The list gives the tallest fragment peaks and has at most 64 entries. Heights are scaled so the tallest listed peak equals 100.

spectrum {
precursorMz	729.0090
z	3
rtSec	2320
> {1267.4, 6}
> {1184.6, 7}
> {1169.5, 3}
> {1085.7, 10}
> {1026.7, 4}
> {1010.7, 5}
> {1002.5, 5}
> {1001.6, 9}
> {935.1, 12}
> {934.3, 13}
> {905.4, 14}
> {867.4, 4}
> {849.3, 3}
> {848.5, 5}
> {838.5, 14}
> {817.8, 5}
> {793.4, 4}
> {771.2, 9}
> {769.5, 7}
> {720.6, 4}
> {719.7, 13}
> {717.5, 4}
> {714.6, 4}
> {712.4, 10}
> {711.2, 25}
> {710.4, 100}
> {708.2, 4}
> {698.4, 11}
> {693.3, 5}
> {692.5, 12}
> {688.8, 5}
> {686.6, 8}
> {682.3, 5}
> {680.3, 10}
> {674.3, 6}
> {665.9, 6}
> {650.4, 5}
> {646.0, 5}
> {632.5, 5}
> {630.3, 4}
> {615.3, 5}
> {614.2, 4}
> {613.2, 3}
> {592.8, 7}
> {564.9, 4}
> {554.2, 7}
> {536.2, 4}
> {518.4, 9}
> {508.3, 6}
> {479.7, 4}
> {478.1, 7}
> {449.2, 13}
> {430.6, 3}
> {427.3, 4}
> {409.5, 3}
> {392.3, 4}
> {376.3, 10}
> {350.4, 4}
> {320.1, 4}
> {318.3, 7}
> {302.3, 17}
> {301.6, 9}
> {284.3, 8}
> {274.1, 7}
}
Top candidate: GLM[Oxidation]PDDPQSGAVYGEYITQK, 0.90
Modified residues: oxidation on M3 | Chemical formula: C95H145N23O34S | Calculated mass: 2184.0045 Da | Mass error: +0.3 ppm | Bond coverage: 5 of 19 | Measured neutral mass: 2184.005 Da | Order not fixed by the main ion series: G1-M3, P4-D6, P7-V12, G14-I17, T18-K20
Matched peaks: 838.5 [y7], 905.4 [b17^2+], 934.3 [y17^2+], 376.3 [y3], 1001.6 [y8], 771.2 [y14^2+], 1184.6 [b12], 592.8 [b12^2+], 318.3 [b3], 674.3 [b13^2+], 1002.5 [y8 isotope]

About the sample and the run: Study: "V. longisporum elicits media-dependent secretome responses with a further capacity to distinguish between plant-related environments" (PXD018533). Derived from Verticillium longisporum. Recorded for this sample: strain: Vl43; material: culture supernatant (exoproteome); medium: simulated xylem medium; time: 4 days in test medium after 4 days pre-culture. Digestion of the proteins employed trypsin. Acquisition details: instrument LTQ Orbitrap Velos, fragmentation CID. Fragments were measured at unit resolution, so match them within 0.5 m/z.